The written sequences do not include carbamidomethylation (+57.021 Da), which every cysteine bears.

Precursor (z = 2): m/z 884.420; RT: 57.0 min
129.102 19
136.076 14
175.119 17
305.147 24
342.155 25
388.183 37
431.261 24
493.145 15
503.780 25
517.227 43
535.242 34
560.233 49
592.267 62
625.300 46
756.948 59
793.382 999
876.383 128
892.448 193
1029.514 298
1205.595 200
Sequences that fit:
#1 (fo)-LYTEGFHVPAGETYR - 0.90
Modifications: formylation on the N-terminus; Elemental formula: C81H114N20O25; Bond coverage: 8 of 14; Source protein: NADH dehydrogenase subunit 7 (CHLRE_09g405850v5, Q6V9A8)
What each peak is:
129.102 19 ?
136.076 14 imm Y
175.119 17 y1
305.147 24 b2
342.155 25 internal GFH
388.183 37 b3-H2O
431.261 24 ?
493.145 15 ?
503.780 25 ?
517.227 43 b4-H2O
535.242 34 b4
560.233 49 ?
592.267 62 b5
625.300 46 y5
756.948 59 ?
793.382 999 y7
876.383 128 b7
892.448 193 y8
1029.514 298 y9
1205.595 200 ?

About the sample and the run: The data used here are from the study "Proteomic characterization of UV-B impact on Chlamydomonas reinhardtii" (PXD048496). Derived from Chlamydomonas reinhardtii. Experimental condition: material: cells, membrane-enriched pellet; treatment: UV-B; time: 16 h; medium: High Salt Medium. Enzymatic digestion was performed using trypsin. Measured on Q Exactive HF.